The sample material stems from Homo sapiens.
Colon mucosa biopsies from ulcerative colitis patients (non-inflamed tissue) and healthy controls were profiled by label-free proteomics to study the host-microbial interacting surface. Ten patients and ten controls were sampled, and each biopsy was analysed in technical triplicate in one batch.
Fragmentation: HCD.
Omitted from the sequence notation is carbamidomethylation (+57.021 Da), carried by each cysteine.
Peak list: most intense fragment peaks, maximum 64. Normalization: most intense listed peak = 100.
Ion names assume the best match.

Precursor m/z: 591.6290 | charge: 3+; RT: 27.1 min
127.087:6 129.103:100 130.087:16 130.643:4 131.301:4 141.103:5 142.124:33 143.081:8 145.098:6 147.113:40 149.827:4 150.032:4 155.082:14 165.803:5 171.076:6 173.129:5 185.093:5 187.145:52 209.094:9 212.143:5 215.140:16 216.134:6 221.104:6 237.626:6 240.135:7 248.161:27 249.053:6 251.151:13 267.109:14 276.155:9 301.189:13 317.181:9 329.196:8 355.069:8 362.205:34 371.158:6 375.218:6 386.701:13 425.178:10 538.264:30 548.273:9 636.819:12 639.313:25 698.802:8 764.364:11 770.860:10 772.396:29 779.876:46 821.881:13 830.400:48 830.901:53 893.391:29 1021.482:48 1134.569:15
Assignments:
  147.113 y1 +K
  248.161 y2 +T
  362.205 y3 +N
  548.273 y5 +AD
  893.391 y8 +ESE
  1021.482 y9 +K
  1134.569 y10 +L
  779.876 y14(2+)
  830.400 y15(2+) +T
  215.140 b2 +IT
  639.313 b6
  129.103 y1-H2O
  130.087 y1-NH3
  770.860 y14-H2O(2+)
  821.881 y15-NH3(2+)
  187.145 a2
  251.151 HL internal
  267.109 EH internal
  425.178 GTEH internal
  830.901 y15(2+) iso1
Rank 1: ITGTEHLKESEADNTK (0.99)
Modified residues: none; Molecular formula: C73H121N21O30; Share of listed intensity explained: 66%; Protein: PDZ and LIM domain protein 5 (PDLIM5, Q96HC4); Species: Homo sapiens